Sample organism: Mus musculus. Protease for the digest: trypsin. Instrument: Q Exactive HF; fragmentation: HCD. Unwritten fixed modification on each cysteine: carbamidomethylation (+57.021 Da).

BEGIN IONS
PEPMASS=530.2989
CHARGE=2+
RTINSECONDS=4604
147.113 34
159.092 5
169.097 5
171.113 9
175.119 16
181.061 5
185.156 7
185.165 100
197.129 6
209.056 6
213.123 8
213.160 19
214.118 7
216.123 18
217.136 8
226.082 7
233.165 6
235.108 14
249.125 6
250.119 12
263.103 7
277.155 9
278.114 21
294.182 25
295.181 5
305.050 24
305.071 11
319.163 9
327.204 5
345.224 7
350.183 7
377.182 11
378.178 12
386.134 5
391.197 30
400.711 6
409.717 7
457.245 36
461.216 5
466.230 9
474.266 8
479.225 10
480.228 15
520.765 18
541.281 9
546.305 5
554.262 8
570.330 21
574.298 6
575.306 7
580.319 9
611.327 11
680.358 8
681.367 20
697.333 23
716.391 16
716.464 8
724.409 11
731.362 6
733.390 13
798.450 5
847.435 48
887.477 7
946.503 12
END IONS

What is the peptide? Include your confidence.
  LVNYIYFK	0.99

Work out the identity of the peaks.
y1 at 147.113 | y2 at 294.182 | y3 at 457.245 | y4 at 570.330 | y5 at 733.390 | y6 at 847.435 | y7 at 946.503 | b2 at 213.160 | b3 at 327.204 | y2-NH3 at 277.155 | a2 at 185.165 | int(VNY) at 377.182 | int(NYI) at 391.197 | int(NYIY) at 554.262

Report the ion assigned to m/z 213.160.
At m/z 213.160: b2, corresponding to the first 2 residues (LV), charge 1+.

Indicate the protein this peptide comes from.
Serine protease inhibitor A3C (Serpina3c, P29621), residues 205 to 212 (shared; other genes: 7).